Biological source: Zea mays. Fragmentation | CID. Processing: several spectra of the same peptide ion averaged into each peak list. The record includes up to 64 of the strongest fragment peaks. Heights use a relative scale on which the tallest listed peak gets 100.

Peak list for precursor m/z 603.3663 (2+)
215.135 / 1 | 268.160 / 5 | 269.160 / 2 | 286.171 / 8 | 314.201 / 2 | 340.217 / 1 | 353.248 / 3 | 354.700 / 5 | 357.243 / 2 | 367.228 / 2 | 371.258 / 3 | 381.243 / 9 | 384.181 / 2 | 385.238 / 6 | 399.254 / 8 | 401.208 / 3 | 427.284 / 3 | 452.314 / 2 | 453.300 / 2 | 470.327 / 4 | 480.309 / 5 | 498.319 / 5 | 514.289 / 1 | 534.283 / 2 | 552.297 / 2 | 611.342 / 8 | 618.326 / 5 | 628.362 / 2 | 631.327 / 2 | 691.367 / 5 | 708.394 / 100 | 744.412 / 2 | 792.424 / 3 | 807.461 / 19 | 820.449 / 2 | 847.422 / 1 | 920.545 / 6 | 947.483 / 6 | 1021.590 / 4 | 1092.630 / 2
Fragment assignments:
| m/z | ion |
|---|---|
| 401.208 | y3+ +PER |
| 514.289 | y4+ +L |
| 611.342 | y5+ +P |
| 708.394 | y6+ +P |
| 354.700 | y6++ |
| 807.461 | y7+ +V |
| 920.545 | y8+ +L |
| 1021.590 | y9+ +T |
| 1092.630 | y10+ +A |
| 286.171 | b3+ +IAT |
| 399.254 | b4+ +L |
| 498.319 | b5+ +V |
| 384.181 | y3-NH3+ |
| 691.367 | y6-NH3+ |
| 268.160 | b3-H2O+ |
| 381.243 | b4-H2O+ |
| 480.309 | b5-H2O+ |
| 371.258 | a4+ |
| 470.327 | a5+ |
| 215.135 | int(TL) |
| 314.201 | int(TLV) |
| 385.238 | int(ATLV) |
| 534.283 | int(PPLPE) |
| 269.160 | b3-H2O+ M+1 |
Peptide call: IATLVPPLPER
Reliability: 99%
Elemental formula: C56H96N14O15 | Share of listed intensity explained: 84% | Order not fixed by the main ion series: P9-R11